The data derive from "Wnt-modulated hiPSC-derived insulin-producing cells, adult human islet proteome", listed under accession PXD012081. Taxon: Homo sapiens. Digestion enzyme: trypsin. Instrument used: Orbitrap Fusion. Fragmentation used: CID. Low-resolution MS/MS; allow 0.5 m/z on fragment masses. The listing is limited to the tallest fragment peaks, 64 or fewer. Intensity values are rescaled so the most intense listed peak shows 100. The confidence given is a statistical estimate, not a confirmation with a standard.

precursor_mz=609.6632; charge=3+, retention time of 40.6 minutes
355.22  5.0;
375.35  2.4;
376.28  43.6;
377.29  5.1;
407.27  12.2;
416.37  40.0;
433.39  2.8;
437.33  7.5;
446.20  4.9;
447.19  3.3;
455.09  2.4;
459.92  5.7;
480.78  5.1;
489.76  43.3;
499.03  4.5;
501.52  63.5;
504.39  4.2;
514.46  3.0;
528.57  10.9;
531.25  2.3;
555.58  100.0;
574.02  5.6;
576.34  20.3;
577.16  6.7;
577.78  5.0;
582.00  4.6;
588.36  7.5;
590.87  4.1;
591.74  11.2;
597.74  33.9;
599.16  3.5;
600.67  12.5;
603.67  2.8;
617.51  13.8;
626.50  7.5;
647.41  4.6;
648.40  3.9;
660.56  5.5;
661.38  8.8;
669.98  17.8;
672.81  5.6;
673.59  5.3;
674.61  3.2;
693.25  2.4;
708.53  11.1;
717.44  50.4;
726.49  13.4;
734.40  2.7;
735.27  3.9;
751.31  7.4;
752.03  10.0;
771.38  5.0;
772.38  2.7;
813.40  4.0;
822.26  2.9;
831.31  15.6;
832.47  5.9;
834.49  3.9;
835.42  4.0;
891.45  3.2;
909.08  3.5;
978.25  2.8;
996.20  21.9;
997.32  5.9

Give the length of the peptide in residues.
Residue count: 14.

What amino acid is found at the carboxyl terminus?
K = lysine.

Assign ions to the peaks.
y1 376.28 | y3 576.34 | y4 647.41 | y5 734.40 | y6 831.31 | y6^2 416.37 | y7^2 459.92 | b5 735.27 | b6 822.26 | b8 996.20 | b12^2 669.98 | b13^2 726.49 | b8-18^2 489.76 | b11-18^2 617.51 | y1 13C 377.29 | y3 13C 577.16 | y6 13C 832.47 | b8 13C 997.32

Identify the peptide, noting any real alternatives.
#1 (+229.16)-TTSESSSSPSASLK(+229.16) (confidence 99%)

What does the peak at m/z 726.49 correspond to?
The identity of the m/z 726.49 peak is b13^2: the first 13 residues (TTSESSSSPSASL), charge 2+.

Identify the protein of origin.
Integrator complex subunit 12 (INTS12, Q96CB8), residues 420 to 433.

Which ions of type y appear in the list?
y1, y3, y4, y5, y6 and y7.

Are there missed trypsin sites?
Zero missed sites.